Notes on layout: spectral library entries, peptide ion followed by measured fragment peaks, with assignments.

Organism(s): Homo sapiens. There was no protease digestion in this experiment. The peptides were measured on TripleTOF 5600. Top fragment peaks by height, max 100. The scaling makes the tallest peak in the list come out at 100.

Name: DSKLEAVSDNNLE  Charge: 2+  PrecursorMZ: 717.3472
129.106 31
257.193 19
261.142 22 y2
261.148 29
295.147 42
299.097 11
314.175 12 int LEA
327.103 11
331.165 20 b3
344.122 12 int DNN
414.126 21
414.134 18
414.143 13
426.232 23 b4-H2O
431.152 27 int SDNN
431.161 37
444.241 16
444.247 18 b4
444.254 24
457.182 13
513.230 14
521.296 14
527.194 14
527.211 28
527.249 11
530.214 14
541.334 19
541.344 11
544.233 25
544.243 14
544.250 26
573.270 11
573.277 11
573.282 25 b5
573.295 50
573.314 19
587.267 17 b11²⁺
587.279 31
625.305 11
626.318 20 b6-H2O
635.309 14 b12-NH3²⁺
644.299 14
644.334 34 b6
644.381 12
661.348 14
674.264 12 y6-NH3
674.279 11
691.273 38
691.285 31 y6
691.295 21
691.302 23
691.315 23
715.393 12 a7
725.368 18
725.392 39 b7-H2O
725.405 15
743.362 18
743.377 42
743.392 100 b7
743.404 83
743.421 39
743.432 42
790.370 15 y7
790.386 15
812.409 12 b8-H2O
812.421 12
815.529 12
826.383 17
830.436 12 b8
830.454 18
843.380 15 y8-H2O
861.390 12 y8
908.386 11
945.482 13 b9
1056.484 12
1058.496 18
1059.480 20
1059.499 19 b10
1059.513 13
1087.440 20
1116.448 17
1137.586 21
1138.499 11
1155.526 19 b11-H2O
1155.534 13
1156.538 17 b11-NH3
1173.502 24
1173.519 18
1173.535 38 b11
1173.558 70
1173.594 24
1173.618 24
1187.570 14
1223.605 25
1244.611 13
1251.649 21
1286.607 24
1286.635 88 b12
1286.670 50
1671.692 12
How sure: high, 99%

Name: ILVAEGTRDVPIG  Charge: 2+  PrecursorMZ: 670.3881
183.152 21
199.177 32 a2
199.184 27
199.193 11
211.142 15
211.148 13
227.167 25
227.174 42 b2
286.167 18
286.175 41 y3
326.243 14 b3
366.108 8
430.196 8
430.216 13
478.255 8 b9²⁺
524.232 9
527.811 11 b10²⁺
552.228 11
552.235 11
556.233 6
567.384 9
571.306 11
576.350 6
630.291 13
630.310 7
630.338 9
658.337 9
701.351 7
711.442 9
729.365 9
729.381 13
757.437 9 y7
800.412 7
810.437 7
814.431 28
814.444 29 y8
814.459 46
814.473 14
825.479 7
826.417 7
828.405 14
828.421 7
828.432 11
840.501 16 b8
842.424 14
868.498 7
876.397 8
899.406 7
913.519 10
925.513 12
939.512 12
941.525 12
943.472 30
943.490 25 y9
943.501 45
943.525 10
943.536 17
955.512 35 b9
955.535 40
955.561 67
955.579 15
978.532 9
1014.487 20
1014.534 84 y10
1014.547 71
1014.596 10
1026.573 15
1026.590 38 a10
1026.603 10
1026.619 20
1026.640 10
1026.691 7
1051.651 10
1054.572 41
1054.584 41 b10
1054.603 100
1054.625 82
1054.656 36
1054.669 8
1083.441 8
1113.556 8
1113.586 36 y11
1113.600 81
1113.627 49
1113.650 20
1226.653 11 y12
1226.696 18
1236.720 9 a12
1264.765 8 b12
1303.494 10
1303.651 12
1339.442 11
1339.712 11
1339.766 8 prec
1339.788 11
1421.674 8
1615.772 13
1634.790 8
1654.830 8
2225.345 10
How sure: high, 99%